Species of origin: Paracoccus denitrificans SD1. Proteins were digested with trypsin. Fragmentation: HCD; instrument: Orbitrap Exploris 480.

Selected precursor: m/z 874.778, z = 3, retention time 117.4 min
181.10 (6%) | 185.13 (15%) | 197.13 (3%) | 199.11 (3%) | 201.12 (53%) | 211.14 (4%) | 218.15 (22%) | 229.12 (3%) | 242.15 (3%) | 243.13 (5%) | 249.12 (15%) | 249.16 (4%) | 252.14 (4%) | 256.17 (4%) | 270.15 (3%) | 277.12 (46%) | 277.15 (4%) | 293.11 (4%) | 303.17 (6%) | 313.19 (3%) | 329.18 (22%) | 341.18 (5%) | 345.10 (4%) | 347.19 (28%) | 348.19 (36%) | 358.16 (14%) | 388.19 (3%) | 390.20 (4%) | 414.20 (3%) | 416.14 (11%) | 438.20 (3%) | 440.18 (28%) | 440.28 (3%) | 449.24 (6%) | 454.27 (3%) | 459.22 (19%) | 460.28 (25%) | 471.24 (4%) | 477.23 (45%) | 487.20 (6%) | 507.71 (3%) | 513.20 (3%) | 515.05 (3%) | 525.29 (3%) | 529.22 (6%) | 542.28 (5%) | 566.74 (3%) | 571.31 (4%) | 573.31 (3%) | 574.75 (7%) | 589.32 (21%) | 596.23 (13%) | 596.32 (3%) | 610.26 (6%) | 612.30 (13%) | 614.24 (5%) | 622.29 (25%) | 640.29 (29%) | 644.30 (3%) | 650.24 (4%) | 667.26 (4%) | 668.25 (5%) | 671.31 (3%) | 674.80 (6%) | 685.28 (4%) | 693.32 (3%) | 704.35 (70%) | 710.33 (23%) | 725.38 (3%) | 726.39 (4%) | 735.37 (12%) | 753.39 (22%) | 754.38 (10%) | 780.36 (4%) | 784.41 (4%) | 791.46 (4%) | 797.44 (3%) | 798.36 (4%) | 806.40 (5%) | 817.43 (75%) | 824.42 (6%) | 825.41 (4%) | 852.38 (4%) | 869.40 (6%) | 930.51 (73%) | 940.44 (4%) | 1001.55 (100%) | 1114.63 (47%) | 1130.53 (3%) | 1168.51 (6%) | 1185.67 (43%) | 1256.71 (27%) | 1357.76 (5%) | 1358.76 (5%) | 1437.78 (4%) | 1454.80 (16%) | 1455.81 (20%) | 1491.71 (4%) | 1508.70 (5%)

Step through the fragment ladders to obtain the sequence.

Precursor m/z = 874.778, charge = 3+, neutral mass = 2621.312 Da.

y ladder, read from the C-terminal end, beginning with water plus a proton (19.018):
y2 218.15: +199.13 = a gap that may be A + K (this step gives no order)
y3 347.19: +129.04 = E
y4 460.28: +113.09 = L/I
y5 589.32: +129.04 = E
y6 704.35: +115.03 = D
y7 817.43: +113.08 = L/I
y8 930.51: +113.08 = L/I
y9 1001.55: +71.04 = A
y10 1114.63: +113.08 = L/I
y11 1185.67: +71.04 = A
y12 1256.71: +71.04 = A
y13 1357.76: +101.05 = T
y14 1454.80: +97.04 = P
Last y ion to MH+: 1167.52 = a stretch that the mass alone does not identify

b ladder, starting at 1.007 for a proton, read from the N-terminus:
b2 201.12: +200.11 = a gap that may be L/I + S, or T + V (this step gives no order)
b3 348.19: +147.07 = F
b4 477.23: +129.04 = E
b5 640.29: +163.06 = Y
b6 753.39: +113.10 = L/I
b7 824.42: +71.03 = A
b 1168.51: +344.09 = a stretch that the mass alone does not identify
b 1508.70: +340.19 = a stretch that the mass alone does not identify

That gives [200.11]FEYLA[344.09]PTAALALLDELE[199.13]; these steps do not settle the rest. L = Leu or Ile.

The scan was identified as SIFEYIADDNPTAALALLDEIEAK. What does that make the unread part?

SI accounts for the 200.11 gap (calc. 200.116).
DDN accounts for the 344.09 gap (calc. 344.097).
AK accounts for the 199.13 gap (calc. 199.132).
Whole peptide: calculated 2621.311 Da, measured 2621.312.

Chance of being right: 99%
Fragment annotation: y2 +AK 218.15, y3 +E 347.19, y4 +I 460.28, y5 +E 589.32, y6 +D 704.35, y7 +L 817.43, y8 +L 930.51, y9 +A 1001.55, y10 +L 1114.63, y11 +A 1185.67, y12 +A 1256.71, y13 +T 1357.76, y14 +P 1454.80, b2 +SI 201.12, b3 +F 348.19, b4 +E 477.23, b5 +Y 640.29, b6 +I 753.39, b7 +A 824.42, b10 +DDN 1168.51, b14 1508.70, y3-H2O 329.18, y5-H2O 571.31, y14-NH3 1437.78, b4-H2O 459.22, b5-H2O 622.29, b6-H2O 735.37, b7-H2O 806.40, a4 449.24, a5 612.30, a6 725.38, PT-H2O internal 181.10, IA internal 185.13, PT internal 199.11, LD internal 229.12, EI internal 243.13, FE-CO internal 249.12, PTA-H2O internal 252.14, AAL internal 256.17, PTA internal 270.15, FE internal 277.12, EY internal 293.11, PTAA internal 341.18, DDN internal 345.10, LDE internal 358.16, IFE internal 390.20, ADDN internal 416.14, FEY internal 440.18, PTAAL internal 454.27, LLDE internal 471.24, DEIE internal 487.20, y13 iso1 1358.76, y14 iso1 1455.81